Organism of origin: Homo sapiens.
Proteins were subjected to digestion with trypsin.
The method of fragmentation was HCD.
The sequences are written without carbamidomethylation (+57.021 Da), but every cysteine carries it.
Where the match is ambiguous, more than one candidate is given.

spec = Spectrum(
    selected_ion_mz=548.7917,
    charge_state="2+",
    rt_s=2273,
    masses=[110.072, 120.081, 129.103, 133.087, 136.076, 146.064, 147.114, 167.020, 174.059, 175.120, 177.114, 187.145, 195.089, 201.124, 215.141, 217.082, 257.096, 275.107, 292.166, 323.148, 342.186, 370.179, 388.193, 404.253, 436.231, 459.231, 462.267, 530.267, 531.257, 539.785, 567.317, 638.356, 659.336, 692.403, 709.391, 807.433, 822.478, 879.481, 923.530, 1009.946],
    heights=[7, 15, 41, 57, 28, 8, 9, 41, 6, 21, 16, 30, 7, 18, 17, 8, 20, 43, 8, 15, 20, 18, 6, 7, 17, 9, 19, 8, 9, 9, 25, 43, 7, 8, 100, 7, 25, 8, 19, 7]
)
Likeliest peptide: [+42.0106]-MTLAAYKEK
Reliability: 99%
Modifications: acetylation on the N-terminus
Molecular formula: C49H81N11O15S
Precursor mass error: +4.9 ppm
Explained intensity: 63%
Bond coverage: 7 of 8
Source protein: Stathmin-4 (STMN4, Q9H169)
Protein positions: 1-9
Neutral mass: 1095.569 Da
Order not shown by the fragments: K7-E8
Marked peaks: y1-H2O+ = 129.103 | imm Y = 136.076 | a1+ = 146.064 | y1+ = 147.114 | b1+ = 174.059 | int TL-CO = 187.145 | int TL = 215.141 | b2-H2O+ = 257.096 | b2+ = 275.107 | int YK = 292.166 | b3-H2O+ = 370.179 | b3+ = 388.193 | y3+ = 404.253 | b4+ = 459.231 | y8++ = 462.267 | b5+ = 530.267 | parent-H2O++ = 539.785 | y4+ = 567.317 | y5+ = 638.356 | y6+ = 709.391 | y7+ = 822.478 | y8+ = 923.530